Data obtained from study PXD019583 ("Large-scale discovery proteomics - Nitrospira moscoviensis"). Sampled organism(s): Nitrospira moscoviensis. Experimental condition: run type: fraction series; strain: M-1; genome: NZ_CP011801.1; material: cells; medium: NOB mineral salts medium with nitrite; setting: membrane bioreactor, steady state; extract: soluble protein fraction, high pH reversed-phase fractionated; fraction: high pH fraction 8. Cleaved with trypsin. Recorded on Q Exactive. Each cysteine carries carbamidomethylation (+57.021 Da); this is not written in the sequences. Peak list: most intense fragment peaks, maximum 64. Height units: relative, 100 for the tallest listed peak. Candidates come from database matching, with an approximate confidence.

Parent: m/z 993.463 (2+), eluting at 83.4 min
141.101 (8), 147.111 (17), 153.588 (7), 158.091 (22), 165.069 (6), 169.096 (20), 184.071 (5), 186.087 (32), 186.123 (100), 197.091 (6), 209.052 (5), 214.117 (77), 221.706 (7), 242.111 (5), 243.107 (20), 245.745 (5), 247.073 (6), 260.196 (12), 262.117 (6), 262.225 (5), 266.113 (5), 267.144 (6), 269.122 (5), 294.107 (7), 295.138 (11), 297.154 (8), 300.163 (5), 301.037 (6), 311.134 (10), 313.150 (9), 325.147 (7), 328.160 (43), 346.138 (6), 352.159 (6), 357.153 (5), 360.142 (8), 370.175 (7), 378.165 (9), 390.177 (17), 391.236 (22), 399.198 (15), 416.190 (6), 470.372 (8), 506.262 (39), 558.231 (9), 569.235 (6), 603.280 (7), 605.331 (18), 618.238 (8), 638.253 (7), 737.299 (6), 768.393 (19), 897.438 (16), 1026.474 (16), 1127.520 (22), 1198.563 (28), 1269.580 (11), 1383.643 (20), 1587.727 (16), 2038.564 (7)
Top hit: NVNAGFNAATEEYVDMIK (prob. 0.99)
Modified residues: none; Chemical formula: C86H132N22O30S; Calculated monoisotopic mass: 1984.9200 Da; Backbone bonds with an ion: 14 of 17; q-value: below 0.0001; Observed mass: 1984.911 Da; Stretches of unproven order: N1-V2, G5-F6, N7-A8
Ions assigned: 147.11 [y1]; 260.20 [y2]; 391.24 [y3]; 506.26 [y4]; 605.33 [y5]; 768.39 [y6]; 897.44 [y7]; 1026.47 [y8]; 1127.52 [y9]; 1198.56 [y10]; 1383.64 [y12]; 1587.73 [y14]; 214.12 [b2]; 328.16 [b3]; 399.20 [b4]; 603.28 [b6]; 197.09 [b2-NH3]; 311.13 [b3-NH3]; 186.12 [a2]; 300.16 [a3]; 158.09 [internal NA-CO]; 186.09 [internal NA]; 243.11 [internal NAG]; 247.07 [internal DM]; 262.12 [internal FN]; 378.17 [internal YVD]; 390.18 [internal NAGF]